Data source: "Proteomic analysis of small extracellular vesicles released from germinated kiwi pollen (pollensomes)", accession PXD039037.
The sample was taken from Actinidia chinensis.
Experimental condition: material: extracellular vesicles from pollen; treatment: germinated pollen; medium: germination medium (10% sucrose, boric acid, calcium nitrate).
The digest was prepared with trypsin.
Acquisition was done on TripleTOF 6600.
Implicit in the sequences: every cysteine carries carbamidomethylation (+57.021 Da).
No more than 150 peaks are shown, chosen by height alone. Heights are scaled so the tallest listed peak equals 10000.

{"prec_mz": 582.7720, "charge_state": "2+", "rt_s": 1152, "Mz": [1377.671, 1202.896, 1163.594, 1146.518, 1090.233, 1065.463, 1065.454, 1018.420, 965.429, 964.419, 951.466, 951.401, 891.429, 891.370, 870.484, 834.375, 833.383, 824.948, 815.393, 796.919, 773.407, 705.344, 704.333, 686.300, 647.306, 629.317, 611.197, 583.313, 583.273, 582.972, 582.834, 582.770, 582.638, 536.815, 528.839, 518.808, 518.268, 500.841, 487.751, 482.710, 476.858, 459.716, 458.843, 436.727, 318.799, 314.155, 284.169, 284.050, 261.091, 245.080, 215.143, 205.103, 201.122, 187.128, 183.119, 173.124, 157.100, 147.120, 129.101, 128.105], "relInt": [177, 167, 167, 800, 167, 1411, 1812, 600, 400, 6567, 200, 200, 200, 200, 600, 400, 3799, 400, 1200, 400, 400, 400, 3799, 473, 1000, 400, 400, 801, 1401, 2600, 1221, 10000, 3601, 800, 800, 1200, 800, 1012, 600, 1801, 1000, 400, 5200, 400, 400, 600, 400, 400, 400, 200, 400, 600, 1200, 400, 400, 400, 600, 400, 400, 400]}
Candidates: {"VTMEGESFHK": 0.99}
Elemental formula: C50H77N13O17S
Theoretical neutral mass: 1163.5281 Da
Mass error: +1.1 ppm
Matched intensity: 51%
Cleavages seen: 8 of 9
Observed mass: 1163.529 Da
Stretches of unproven order: S7-F8
Fragment matches:
y2	284.169
y4	518.268
y5	647.306
y6	704.333
y7	833.383
y8	964.419
y8 2+	482.710
y9	1065.463
b2	201.122
b9	1018.420
y1-H2O	129.101
b3-H2O	314.155
a2	173.124
parent 2+	582.770
internal ME	261.091
parent 2+ isotope	583.273
y8 isotope	965.429